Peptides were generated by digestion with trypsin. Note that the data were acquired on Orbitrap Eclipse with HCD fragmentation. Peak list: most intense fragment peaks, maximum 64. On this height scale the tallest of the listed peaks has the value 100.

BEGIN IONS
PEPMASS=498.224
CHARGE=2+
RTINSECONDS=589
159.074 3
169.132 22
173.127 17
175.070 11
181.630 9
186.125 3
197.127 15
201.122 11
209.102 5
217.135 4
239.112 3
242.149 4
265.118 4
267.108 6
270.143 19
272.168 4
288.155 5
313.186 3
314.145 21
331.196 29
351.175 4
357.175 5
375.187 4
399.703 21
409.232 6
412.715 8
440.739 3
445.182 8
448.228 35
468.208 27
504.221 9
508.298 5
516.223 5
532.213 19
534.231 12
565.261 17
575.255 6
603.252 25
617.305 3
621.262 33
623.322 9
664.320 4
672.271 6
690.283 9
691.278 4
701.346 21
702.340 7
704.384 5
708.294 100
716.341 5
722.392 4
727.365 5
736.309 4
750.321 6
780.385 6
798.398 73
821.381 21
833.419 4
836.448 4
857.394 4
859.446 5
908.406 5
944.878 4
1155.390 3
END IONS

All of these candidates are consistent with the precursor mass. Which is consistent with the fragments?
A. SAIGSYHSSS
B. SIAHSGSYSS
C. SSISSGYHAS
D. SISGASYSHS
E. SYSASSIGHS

Option C.

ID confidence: very high, 99%
Assigned peaks:
159.074,y2-H2O+
175.070,b2+
270.143,b3-H2O+
288.155,b3+
314.145,y3+
357.175,b4-H2O+
375.187,b4+
445.182,internal SGYH
516.223,y5-H2O+
534.231,y5+
603.252,y6-H2O+
621.262,y6+
690.283,y7-H2O+
708.294,y7+
821.381,y8+
908.406,y9+